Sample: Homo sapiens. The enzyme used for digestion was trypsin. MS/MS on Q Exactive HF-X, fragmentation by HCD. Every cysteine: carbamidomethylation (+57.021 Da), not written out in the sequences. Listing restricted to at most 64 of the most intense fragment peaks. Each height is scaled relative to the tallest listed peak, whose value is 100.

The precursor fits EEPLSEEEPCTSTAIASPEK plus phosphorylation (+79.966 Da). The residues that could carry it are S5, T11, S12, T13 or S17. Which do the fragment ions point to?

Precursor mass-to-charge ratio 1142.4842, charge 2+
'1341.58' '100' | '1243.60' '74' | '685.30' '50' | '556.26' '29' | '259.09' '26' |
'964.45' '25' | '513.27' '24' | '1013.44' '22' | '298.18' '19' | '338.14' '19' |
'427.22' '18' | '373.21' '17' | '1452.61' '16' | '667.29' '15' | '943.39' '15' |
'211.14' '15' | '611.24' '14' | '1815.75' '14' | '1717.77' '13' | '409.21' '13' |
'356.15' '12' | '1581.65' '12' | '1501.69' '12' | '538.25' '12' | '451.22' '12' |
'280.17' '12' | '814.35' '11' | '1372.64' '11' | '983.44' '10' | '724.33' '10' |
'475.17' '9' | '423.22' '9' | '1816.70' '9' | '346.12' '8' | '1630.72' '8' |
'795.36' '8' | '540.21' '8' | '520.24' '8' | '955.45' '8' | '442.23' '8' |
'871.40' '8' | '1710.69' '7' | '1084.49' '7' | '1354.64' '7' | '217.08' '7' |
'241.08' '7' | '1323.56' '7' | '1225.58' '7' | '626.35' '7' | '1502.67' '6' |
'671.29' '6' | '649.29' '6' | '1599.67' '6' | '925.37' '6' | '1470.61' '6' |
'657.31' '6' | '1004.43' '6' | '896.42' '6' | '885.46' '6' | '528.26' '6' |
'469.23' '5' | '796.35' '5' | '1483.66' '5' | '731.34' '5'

S17 carries the modification: EEPLSEEEPCTSTAIAS(ph)PEK. S17 fits y5 at 611.24, y6 at 724.33 and y7 at 795.36; the alternative, T13, fails to. Modification at S17 explains y5 at 611.24, y6 at 724.33 and y7 at 795.36; modification at S12 does not. Judged by y5 at 611.24, y6 at 724.33 and y9 at 983.44, the fit is to S17 and not to T11.

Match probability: 99%
Labelled peaks: 211.14 int(PL) | 217.08 int(SE) | 241.08 b2-H2O | 259.09 b2 | 280.17 int(PLS-H2O) | 298.18 int(PLS) | 338.14 b3-H2O | 346.12 int(SEE) | 356.15 b3 | 373.21 y3 | 427.22 int(EPLS) | 442.23 y4-H3PO4 | 451.22 b4-H2O | 469.23 b4 | 475.17 int(SEEE) | 513.27 y5-H3PO4 | 528.26 a5 | 538.25 b5-H2O | 540.21 y4 | 556.26 b5 | 611.24 y5 | 626.35 y6-H3PO4 | 657.31 a6 | 667.29 b6-H2O | 671.29 y12^2 | 685.30 b6 | 724.33 y6 | 795.36 y7 | 814.35 b7 | 885.46 y9-H3PO4 | 896.42 y8 | 925.37 b8-H2O | 943.39 b8 | 964.45 y18-H3PO4^2 | 983.44 y9 | 1004.43 y18-H2O^2 | 1013.44 y18^2 | 1084.49 y10 | 1243.60 y12-H3PO4 | 1323.56 y12-H2O | 1341.58 y12 | 1372.64 y13-H3PO4 | 1452.61 y13-H2O | 1470.61 y13 | 1501.69 y14-H3PO4 | 1581.65 y14-H2O | 1599.67 y14 | 1630.72 y15-H3PO4 | 1710.69 y15-H2O | 1717.77 y16-H3PO4 | 1815.75 y16